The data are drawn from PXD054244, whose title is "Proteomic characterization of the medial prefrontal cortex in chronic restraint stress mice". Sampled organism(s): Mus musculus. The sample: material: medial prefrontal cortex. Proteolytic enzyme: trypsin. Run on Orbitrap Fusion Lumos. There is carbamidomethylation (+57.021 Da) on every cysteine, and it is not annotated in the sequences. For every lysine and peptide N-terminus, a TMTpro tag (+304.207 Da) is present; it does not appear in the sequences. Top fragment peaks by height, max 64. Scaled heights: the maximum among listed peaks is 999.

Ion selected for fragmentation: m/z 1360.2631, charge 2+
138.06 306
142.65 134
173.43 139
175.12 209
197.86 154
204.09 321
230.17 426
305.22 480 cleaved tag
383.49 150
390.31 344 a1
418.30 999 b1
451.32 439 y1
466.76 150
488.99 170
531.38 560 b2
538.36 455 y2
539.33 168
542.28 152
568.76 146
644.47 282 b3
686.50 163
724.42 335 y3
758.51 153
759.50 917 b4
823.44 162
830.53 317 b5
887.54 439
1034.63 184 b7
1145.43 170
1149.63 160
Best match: ILLDAGFTNELVQNYWSK 0.99
Mods: only the fixed ones; Elemental formula: C114[13C]14H197N25[15N]4O35; Calculated mass: 2718.4878 Da; Matched intensity: 58%; Backbone bonds with an ion: 9 of 17; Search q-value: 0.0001; Measured neutral mass: 2718.512 Da; Order not shown by the fragments: G6-F7, T8-Y15